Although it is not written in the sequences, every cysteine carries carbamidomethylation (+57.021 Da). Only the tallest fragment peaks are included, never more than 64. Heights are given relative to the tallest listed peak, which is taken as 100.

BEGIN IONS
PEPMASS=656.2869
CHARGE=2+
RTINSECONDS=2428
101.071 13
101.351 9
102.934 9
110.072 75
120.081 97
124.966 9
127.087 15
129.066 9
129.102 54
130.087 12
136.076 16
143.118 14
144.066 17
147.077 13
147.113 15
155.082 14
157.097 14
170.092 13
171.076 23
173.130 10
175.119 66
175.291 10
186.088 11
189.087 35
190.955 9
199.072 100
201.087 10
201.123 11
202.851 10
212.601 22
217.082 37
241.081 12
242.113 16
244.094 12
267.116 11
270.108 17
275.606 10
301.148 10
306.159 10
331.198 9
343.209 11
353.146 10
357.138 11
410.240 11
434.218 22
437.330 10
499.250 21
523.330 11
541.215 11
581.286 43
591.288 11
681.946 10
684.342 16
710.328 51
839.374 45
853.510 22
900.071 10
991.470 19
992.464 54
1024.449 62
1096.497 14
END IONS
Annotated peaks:
* 175.119 = y1 +R
* 306.159 = y2 +M
* 434.218 = y4 +GA
* 581.286 = y5 +F
* 710.328 = y6 +E
* 839.374 = y7 +E
* 1024.449 = y9 +GQ
* 217.082 = b2 +DT
* 199.072 = b2-H2O
* 270.108 = b3-H2O
* 189.087 = a2
* 129.066 = int(AG)
* 186.088 = int(GQ)
* 101.071 = imm(Q)
* 120.081 = imm(F)
ID: DTAGQEEFGAMR
Chance of being right: 0.99
Mods: none
Chemical formula: C53H82N16O21S
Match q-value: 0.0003
Neutral mass: 1310.559 Da
Cleavage: one end was not made by the enzyme

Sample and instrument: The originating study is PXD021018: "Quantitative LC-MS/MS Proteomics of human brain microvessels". Organism(s): Homo sapiens. Recorded for this sample: material: brain microvessels; extract: tryptic peptides (FASP). Protease: trypsin. How were the spectra acquired? On Q Exactive HF, using HCD.